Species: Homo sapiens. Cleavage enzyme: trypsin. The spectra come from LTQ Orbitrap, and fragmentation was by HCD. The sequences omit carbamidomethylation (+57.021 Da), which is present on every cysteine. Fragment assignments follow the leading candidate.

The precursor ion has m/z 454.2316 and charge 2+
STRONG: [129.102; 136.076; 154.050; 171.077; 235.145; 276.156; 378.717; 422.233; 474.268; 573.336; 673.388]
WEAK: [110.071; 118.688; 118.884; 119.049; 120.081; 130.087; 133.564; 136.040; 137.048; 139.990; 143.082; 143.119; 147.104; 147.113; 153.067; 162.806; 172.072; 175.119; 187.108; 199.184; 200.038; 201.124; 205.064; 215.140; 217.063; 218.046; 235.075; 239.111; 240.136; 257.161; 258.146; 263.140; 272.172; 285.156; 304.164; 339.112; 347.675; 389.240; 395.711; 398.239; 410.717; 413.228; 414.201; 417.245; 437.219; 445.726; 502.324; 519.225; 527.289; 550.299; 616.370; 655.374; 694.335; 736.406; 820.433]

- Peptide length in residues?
  8 residues.

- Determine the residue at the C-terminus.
  It is lysine (K).

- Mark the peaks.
  147.113 -> y1, 276.156 -> y2, 389.240 -> y3, 502.324 -> y4, 616.370 -> y5, 673.388 -> y6, 820.433 -> y7, 410.717 -> y7^2+, 235.075 -> b2, 519.225 -> b5, 129.102 -> y1-18, 130.087 -> y1-17, 258.146 -> y2-18, 655.374 -> y6-18, 378.717 -> y7-64^2+, 171.077 -> b2-64, 217.063 -> b2-18, 422.233 -> prec-64^2+, 285.156 -> internal GNL, 398.239 -> internal GNLL

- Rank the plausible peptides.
  SM[+15.9949]GNLLEK
Assignment confidence: 99%